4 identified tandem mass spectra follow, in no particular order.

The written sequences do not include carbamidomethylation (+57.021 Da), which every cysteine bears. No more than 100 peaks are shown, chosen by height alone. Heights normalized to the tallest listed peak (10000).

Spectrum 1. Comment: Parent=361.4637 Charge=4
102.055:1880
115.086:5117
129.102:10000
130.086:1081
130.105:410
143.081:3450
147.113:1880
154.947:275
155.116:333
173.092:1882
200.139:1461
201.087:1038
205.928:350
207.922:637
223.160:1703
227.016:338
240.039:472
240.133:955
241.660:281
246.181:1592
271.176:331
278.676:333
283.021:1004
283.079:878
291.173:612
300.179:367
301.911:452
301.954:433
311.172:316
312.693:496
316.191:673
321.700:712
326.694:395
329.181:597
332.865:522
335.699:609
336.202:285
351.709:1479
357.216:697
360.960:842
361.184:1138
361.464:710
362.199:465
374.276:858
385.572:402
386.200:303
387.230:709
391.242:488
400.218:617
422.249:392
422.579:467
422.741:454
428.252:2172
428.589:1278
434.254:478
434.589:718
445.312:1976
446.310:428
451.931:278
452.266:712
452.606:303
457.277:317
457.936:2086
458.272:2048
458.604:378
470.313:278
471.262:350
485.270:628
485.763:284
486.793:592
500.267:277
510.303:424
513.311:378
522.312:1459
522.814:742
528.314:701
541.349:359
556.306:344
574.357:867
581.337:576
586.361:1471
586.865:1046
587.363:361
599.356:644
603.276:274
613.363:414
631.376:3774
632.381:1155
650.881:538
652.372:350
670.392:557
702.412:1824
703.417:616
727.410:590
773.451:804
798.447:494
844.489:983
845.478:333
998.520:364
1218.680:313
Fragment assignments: y1 +K 147.113, y2 +V 246.181, y3 +K 374.276, y4 +A 445.312, y4 2+ 223.160, y5 +E 574.357, y6 +G 631.376, y6 2+ 316.191, y7 +A 702.412, y7 2+ 351.709, y8 +A 773.451, y8 2+ 387.230, y9 +A 844.489, y9 2+ 422.741, y10 2+ +K 486.793, y11 2+ +A 522.312, y12 2+ +K 586.361, y12 3+ 391.242, y13 2+ +E 650.881, y13 3+ 434.254, y14 3+ +A 457.936, b2 +AA 143.081, b4 +EK 400.218, b6 +AK 599.356, b6 2+ 300.179, b7 +A 670.392, b7 2+ 335.699, b11 998.520, y1-H2O 129.102, y1-NH3 130.086, y5-H2O 2+ 278.676, y6-H2O 613.363, y11-H2O 2+ 513.311, b6-H2O 581.337, b6-H2O 2+ 291.173, b7-H2O 652.372, b7-H2O 2+ 326.694, a2 115.086, prec 4+ 361.464, internal-AE-CO 173.092, internal-KA 200.139, internal-AE 201.087, internal-AKA 271.176, internal-AEK-H2O 311.172, internal-AEK 329.181, internal-GEAK 386.200, internal-EAKV 428.252, internal-EKAK 457.277, immonium E 102.055, y1-H2O 13C 130.105, b7 2+ 13C 336.202, y13 3+ 13C 434.589, y14 3+ 13C 458.272, y14 3+ 13C2 458.604, y11 2+ 13C 522.814, y12 2+ 13C 586.865, y12 2+ 13C2 587.363, y6 13C 632.381, y7 13C 703.417
Top candidate: AAEKAKAAAGEAKVK
Confidence in the match: 99%
Theoretical neutral mass: 1441.8253 Da; Mass error: +0.3 ppm; Species: Homo sapiens

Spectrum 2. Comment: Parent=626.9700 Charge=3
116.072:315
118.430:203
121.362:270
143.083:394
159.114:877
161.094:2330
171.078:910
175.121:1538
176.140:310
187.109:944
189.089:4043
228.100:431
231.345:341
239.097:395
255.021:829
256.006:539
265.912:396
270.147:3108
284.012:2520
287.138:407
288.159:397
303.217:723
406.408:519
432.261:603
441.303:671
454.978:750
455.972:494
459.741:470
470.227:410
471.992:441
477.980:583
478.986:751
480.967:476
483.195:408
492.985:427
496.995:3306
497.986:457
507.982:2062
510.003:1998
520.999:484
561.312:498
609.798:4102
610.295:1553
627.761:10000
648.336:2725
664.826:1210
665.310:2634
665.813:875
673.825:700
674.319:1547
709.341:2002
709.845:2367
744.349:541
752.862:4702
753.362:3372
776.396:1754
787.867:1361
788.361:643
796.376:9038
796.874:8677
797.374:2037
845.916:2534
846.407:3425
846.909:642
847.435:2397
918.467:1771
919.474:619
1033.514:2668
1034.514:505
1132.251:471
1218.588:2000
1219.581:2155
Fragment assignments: y1 +R 175.121, y2 +K 303.217, y3 +E 432.261, y4 +E 561.312, y5 +S 648.336, y6 +Q 776.396, y7 +A 847.435, y8 +A 918.467, y8 2+ 459.741, y9 +D 1033.514, y11 +GQ 1218.588, y11 2+ 609.798, y12 2+ +Q 673.825, y13 2+ +A 709.341, y14 2+ +S 752.862, y15 2+ +S 796.376, y16 2+ +V 845.916, b2 +TS 189.089, b3 +V 288.159, b9 846.407, y12-H2O 2+ 664.826, y12-NH3 2+ 665.310, y14-NH3 2+ 744.349, y15-NH3 2+ 787.867, b2-H2O 171.078, b3-H2O 270.147, a2 161.094, internal-AA 143.083, internal-SV-CO 159.114, internal-SV 187.109, internal-SAQ 287.138, y11 2+ 13C 610.295, y12-NH3 2+ 13C 665.813, y13 2+ 13C 709.845, y14 2+ 13C 753.362, y15 2+ 13C 796.874, y15 2+ 13C2 797.374, y8 13C 919.474, y9 13C 1034.514, y11 13C 1219.581
Top candidate: TSVSSAQGQDAAQSEEKR
Confidence in the match: 99%
Theoretical neutral mass: 1877.8715 Da; Mass error: +8.9 ppm; Species: Homo sapiens

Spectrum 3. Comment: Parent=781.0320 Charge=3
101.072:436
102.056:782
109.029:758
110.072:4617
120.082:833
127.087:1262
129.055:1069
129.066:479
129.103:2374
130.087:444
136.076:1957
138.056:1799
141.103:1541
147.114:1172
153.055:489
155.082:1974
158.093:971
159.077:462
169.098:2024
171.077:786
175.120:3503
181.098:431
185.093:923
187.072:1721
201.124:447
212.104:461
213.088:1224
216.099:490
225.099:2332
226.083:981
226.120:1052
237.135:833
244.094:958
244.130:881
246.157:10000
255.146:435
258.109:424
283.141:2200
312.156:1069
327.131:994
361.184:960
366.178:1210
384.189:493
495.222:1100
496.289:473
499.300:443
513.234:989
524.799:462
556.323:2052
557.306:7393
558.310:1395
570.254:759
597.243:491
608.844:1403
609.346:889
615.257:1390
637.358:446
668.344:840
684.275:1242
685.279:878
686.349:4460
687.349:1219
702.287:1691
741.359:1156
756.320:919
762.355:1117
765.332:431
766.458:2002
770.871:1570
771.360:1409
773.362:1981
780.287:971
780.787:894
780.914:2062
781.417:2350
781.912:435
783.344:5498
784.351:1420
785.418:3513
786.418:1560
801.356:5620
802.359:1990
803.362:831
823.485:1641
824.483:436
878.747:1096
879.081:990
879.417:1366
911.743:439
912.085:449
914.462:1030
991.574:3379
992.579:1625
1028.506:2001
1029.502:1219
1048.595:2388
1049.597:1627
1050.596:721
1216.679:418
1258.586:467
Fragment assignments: y1 +R 175.120, y2 +A 246.157, y3 +D 361.184, y3 2+ 181.098, y5 +PV 557.306, y6 +E 686.349, y7 +V 785.418, y8 +E 914.462, y9 +N 1028.506, y11 +TE 1258.586, y14 2+ +PAN 770.871, b2 +HS 225.099, b6 615.257, b7 +S 702.287, b8 +V 801.356, y1-NH3 158.093, y6-H2O 668.344, y14-NH3 2+ 762.355, b6-H2O 597.243, b7-H2O 684.275, b8-H2O 783.344, a8 773.362, internal-GA-CO 101.072, internal-GA 129.066, internal-PA-CO 141.103, internal-AD-CO 159.077, internal-PA 169.098, internal-AD 187.072, internal-NT 216.099, internal-EN-H2O 226.083, internal-EN 244.094, internal-PAN 283.141, internal-PVD 312.156, internal-PANT 384.189, internal-PANTE 513.234, immonium E 102.056, immonium H 110.072, immonium F 120.082, y5 13C 558.310, b7-H2O 13C 685.279, y6 13C 687.349, b8-H2O 13C 784.351, y7 13C 786.418, b8 13C 802.359, b8 13C2 803.362, y9 13C 1029.502
Top candidate: HSFGADSVPANTENEVEPVDAR
Confidence in the match: 99%
Theoretical neutral mass: 2340.0618 Da; Mass error: +5.3 ppm; Species: Homo sapiens

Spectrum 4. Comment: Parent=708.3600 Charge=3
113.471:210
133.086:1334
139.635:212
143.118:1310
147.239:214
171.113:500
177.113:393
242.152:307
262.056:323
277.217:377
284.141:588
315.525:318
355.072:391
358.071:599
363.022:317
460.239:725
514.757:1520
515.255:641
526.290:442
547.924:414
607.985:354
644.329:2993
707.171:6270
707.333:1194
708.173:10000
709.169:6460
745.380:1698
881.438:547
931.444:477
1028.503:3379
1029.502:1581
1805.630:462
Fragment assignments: y4 460.239, y6 +PS 644.329, y7 +T 745.380, y8 +W 931.444, y9 +P 1028.503, y9 2+ 514.757, b2 +GL 171.113, b9 881.438, a2 143.118, internal-PW 284.141, internal-PSEVI 526.290, y9 2+ 13C 515.255, y9 13C 1029.502
Top candidate: GLNPSPSEVITPWTPSPSEK
Confidence in the match: 90%
Theoretical neutral mass: 2122.0582 Da; Mass error: -0.0 ppm; Species: Homo sapiens

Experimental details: This one is from Homo sapiens. Method used for fragmentation: HCD.